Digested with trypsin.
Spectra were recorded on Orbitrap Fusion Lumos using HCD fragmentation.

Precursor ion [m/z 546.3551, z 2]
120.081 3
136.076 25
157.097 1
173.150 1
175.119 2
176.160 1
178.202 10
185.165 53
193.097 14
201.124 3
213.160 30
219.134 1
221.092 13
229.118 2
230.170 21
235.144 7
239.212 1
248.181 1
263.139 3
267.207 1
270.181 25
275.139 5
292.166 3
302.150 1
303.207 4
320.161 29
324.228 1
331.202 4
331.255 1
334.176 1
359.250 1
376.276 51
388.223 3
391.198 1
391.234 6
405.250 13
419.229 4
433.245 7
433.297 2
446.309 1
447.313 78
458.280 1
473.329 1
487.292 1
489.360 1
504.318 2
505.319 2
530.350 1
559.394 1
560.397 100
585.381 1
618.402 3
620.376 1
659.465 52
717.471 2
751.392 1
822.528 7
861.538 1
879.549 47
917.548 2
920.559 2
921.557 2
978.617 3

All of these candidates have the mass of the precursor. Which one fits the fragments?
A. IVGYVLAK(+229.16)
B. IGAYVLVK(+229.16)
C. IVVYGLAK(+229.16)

Answer: A
Totals of matched b and y ions: 10 for A, 2 for B and 6 for C.

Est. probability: 99%
Assignments: 136.08 (immonium Y), 157.10 (internal VG), 185.17 (a2), 193.10 (internal GY-CO), 213.16 (b2), 221.09 (internal GY), 230.17 (intact tag), 235.14 (internal YV-CO), 263.14 (internal YV), 270.18 (b3), 320.16 (internal VGY), 359.25 (y1-NH3), 376.28 (y1), 405.25 (a4), 419.23 (internal VGYV), 433.25 (b4), 447.31 (y2), 560.40 (y3), 659.47 (y4), 822.53 (y5), 879.55 (y6), 978.62 (y7)